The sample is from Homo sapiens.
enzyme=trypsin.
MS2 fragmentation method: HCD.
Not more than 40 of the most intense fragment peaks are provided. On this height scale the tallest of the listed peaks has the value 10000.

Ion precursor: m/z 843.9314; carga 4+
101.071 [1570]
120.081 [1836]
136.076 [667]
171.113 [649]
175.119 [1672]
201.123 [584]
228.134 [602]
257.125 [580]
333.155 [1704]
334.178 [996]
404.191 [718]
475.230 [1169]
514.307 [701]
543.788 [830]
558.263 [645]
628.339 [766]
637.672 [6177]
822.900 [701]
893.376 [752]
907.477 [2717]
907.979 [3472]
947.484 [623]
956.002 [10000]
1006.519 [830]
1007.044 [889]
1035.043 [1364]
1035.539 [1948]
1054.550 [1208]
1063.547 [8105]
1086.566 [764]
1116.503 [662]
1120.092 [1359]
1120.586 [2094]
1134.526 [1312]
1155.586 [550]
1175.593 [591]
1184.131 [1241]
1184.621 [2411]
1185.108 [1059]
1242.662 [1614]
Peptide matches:
1) FGQAATMEGIGAIGGTPPAFNRAAPGAEFAPNKR 0.90
Monoisotopic mass: 3371.6833 Da
Source protein: Non-POU domain-containing octamer-binding protein (NONO, Q15233)
Residues: 435-468
Species: Homo sapiens
Residues whose order the peaks leave open: F1-Q3, T6-G9, G11-A12, P18-A24, P25-A30, P31-K33
Peak labels:
101.071 [1570] (immonium Q)
120.081 [1836] (immonium F)
136.076 [667] (n/a)
171.113 [649] (int(GI))
175.119 [1672] (y1)
201.123 [584] (n/a)
228.134 [602] (int(GIG))
257.125 [580] (int(GQA))
333.155 [1704] (b3)
334.178 [996] (n/a)
404.191 [718] (b4)
475.230 [1169] (b5)
514.307 [701] (y4)
543.788 [830] (y10++)
558.263 [645] (b6-H2O)
628.339 [766] (n/a)
637.672 [6177] (y18+++)
822.900 [701] (n/a)
893.376 [752] (b9)
907.477 [2717] (y17++)
907.979 [3472] (y17++ isotope)
947.484 [623] (y18-NH3++)
956.002 [10000] (y18++)
1006.519 [830] (y19++)
1007.044 [889] (n/a)
1035.043 [1364] (y20++)
1035.539 [1948] (y20++ isotope)
1054.550 [1208] (y21-H2O++)
1063.547 [8105] (y21++)
1086.566 [764] (y10)
1116.503 [662] (b12-H2O)
1120.092 [1359] (y22++)
1120.586 [2094] (y22++ isotope)
1134.526 [1312] (b12)
1155.586 [550] (n/a)
1175.593 [591] (y24-NH3++)
1184.131 [1241] (y24++)
1184.621 [2411] (n/a)
1185.108 [1059] (n/a)
1242.662 [1614] (n/a)